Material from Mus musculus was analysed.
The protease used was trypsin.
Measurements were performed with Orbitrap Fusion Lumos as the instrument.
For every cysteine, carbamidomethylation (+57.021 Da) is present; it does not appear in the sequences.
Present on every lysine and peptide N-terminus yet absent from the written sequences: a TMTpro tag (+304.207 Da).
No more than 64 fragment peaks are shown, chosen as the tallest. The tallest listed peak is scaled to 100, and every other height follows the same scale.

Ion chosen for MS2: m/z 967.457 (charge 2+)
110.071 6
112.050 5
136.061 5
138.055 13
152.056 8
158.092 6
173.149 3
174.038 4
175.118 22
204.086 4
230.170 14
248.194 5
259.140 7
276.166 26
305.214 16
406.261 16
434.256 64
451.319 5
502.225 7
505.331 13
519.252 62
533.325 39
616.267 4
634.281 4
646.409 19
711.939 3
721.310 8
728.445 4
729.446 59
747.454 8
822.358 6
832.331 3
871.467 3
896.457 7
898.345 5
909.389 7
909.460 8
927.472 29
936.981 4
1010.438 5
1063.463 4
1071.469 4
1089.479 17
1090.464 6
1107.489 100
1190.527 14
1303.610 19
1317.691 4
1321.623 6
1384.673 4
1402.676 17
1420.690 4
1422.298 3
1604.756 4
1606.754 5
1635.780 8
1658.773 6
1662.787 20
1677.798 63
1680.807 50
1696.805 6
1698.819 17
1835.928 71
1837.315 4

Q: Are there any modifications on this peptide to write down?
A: Yes. Reportable: phosphorylation on T4.

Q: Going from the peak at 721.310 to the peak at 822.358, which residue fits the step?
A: Gap 101.048: threonine (T), residue mass 101.048.

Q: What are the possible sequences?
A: EVLT(+79.97)PTSTSDNETR
Posterior probability: 99%

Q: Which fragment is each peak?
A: {"158.092": "y1-NH3", "175.118": "y1", "259.140": "y2-NH3", "276.166": "y2", "305.214": "cleaved tag", "406.261": "a1", "434.256": "b1", "502.225": "y4-NH3", "505.331": "a2", "519.252": "y4", "533.325": "b2", "616.267": "y5-H2O", "634.281": "y5", "646.409": "b3", "721.310": "y6", "729.446": "b4-H3PO4", "822.358": "y7", "909.389": "y8", "1010.438": "y9", "1089.479": "y10-H2O", "1090.464": "y10-NH3", "1107.489": "y10", "1190.527": "y11-H3PO4", "1303.610": "y12-H3PO4", "1317.691": "b10-H3PO4", "1402.676": "y13-H3PO4"}

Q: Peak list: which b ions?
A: b1, b2 and b3.

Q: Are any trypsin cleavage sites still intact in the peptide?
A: There are none.

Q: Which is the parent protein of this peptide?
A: Ubiquitin carboxyl-terminal hydrolase 34 (Usp34, Q6ZQ93), residues 3415 to 3428.

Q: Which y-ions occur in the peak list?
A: y1, y2, y4, y5, y6, y7, y8, y9 and y10.